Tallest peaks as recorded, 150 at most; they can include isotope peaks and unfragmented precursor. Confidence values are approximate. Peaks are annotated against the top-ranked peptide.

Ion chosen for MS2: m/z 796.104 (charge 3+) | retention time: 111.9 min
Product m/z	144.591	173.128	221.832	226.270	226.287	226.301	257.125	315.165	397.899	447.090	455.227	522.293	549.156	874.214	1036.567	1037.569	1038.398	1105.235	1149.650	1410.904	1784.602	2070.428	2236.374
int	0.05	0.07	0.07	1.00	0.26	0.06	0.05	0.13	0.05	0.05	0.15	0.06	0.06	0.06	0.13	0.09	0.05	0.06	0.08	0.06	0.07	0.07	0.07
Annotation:
173.128 a(2)
315.165 b(3)
522.293 y(4)
1036.567 y(9)
1037.569 y(9) M+1
1149.650 y(10)
Candidate: LSNLNPTQQLQLSNSLLEFVK
Estimated confidence: low

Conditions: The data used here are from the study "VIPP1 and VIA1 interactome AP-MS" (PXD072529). Species in the dataset: Synechocystis sp. PCC 6803 and Chlamydomonas reinhardtii. The sample: extract: co-immunoprecipitation eluate, in-gel trypsin digest. Peptides were generated by digestion with trypsin. Acquired with HCD fragmentation.